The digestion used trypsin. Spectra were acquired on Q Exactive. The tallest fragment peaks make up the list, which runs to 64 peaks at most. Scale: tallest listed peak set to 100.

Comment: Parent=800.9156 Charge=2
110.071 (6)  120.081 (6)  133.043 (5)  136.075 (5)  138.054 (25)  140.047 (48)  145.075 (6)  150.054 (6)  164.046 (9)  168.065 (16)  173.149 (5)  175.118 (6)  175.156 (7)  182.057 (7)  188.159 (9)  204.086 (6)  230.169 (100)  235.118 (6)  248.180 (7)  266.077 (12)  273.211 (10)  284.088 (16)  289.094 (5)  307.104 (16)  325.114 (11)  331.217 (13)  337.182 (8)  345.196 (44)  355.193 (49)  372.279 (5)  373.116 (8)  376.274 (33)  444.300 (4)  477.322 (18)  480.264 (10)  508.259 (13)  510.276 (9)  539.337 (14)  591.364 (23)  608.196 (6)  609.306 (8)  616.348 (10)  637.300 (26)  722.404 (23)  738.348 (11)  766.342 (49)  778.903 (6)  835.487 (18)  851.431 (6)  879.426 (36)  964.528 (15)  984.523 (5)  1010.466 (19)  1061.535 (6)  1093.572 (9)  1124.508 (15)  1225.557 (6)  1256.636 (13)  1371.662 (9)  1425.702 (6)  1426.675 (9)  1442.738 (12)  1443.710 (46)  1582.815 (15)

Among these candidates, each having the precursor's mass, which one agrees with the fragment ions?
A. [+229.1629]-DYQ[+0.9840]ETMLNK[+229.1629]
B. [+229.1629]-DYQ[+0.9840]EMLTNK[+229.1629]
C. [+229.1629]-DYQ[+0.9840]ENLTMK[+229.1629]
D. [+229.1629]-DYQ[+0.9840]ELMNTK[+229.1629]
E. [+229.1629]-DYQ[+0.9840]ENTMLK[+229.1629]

[+229.1629]-DYQ[+0.9840]ELMNTK[+229.1629], choice D. Matched b and y ions: 10 for A, 12 for B, 10 for C, 16 for D and 10 for E.

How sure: 99%
Assignments: 136.075 Imm-Y, 230.169 cleaved tag, 345.196 b1, 376.274 y1, 477.322 y2, 480.264 a2, 508.259 b2, 591.364 y3, 609.306 a3, 637.300 b3, 722.404 y4, 738.348 a4, 766.342 b4, 835.487 y5, 851.431 a5, 879.426 b5, 964.528 y6, 1010.466 b6, 1093.572 y7, 1124.508 b7, 1225.557 b8, 1256.636 y8